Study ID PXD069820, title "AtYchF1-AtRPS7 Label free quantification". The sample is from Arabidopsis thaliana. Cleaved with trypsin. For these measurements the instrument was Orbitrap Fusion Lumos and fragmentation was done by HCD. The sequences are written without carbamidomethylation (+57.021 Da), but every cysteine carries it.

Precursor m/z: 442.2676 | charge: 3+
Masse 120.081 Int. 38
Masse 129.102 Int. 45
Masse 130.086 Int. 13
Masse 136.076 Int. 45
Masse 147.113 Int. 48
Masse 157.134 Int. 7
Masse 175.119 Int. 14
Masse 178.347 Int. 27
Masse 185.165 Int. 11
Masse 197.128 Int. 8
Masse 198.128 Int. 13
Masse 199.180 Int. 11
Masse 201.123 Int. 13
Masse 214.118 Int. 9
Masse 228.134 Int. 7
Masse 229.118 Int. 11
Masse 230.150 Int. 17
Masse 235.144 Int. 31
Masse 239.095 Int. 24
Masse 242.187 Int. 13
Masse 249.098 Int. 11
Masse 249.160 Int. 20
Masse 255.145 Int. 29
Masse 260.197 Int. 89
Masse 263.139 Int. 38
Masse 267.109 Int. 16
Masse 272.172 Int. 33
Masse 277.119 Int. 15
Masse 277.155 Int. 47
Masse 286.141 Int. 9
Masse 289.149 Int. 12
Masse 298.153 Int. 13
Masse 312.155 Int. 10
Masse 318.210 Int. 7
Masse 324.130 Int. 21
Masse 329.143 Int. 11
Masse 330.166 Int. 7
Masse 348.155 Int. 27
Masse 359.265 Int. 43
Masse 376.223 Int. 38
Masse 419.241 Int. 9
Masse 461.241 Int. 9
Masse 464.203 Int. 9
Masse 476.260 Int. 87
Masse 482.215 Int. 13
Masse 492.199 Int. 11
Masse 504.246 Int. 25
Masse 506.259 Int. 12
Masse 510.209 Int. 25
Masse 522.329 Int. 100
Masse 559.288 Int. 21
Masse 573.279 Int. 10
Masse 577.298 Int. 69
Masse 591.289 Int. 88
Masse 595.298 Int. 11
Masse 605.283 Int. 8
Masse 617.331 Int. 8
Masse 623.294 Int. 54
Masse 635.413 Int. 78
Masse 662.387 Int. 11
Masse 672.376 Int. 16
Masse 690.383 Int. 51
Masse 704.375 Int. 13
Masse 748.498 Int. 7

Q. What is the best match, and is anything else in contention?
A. TKFEAIIYVLK (99%)

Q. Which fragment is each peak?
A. 522.329 is y(4), 260.197 is y(2), 635.413 is y(5), 577.298 is b(5), 690.383 is b(6), 147.113 is y(1), 277.155 is int. IY, 129.102 is y(1)-H2O, 136.076 is Imm-Y, 359.265 is y(3), 263.139 is int. YV, 376.223 is int. IYV, 120.081 is Imm-F, 235.144 is int. YV-CO, 348.155 is int. FEA, 559.288 is b(5)-H2O, 249.160 is int. IY-CO, 230.150 is b(2), 672.376 is b(6)-H2O, 277.119 is int. FE, 130.086 is y(1)-NH3, 242.187 is y(2)-H2O, 506.259 is b(4), 289.149 is b(5)++, 662.387 is a(6), 461.241 is int. FEAI, 318.210 is y(5)++, 748.498 is y(6)

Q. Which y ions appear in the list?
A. y1, y2, y3, y4, y5 and y6.

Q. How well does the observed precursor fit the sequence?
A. The theoretical value, m/z 442.2674, yields a relative error of +0.6 ppm.

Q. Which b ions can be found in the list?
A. b2, b4, b5 and b6.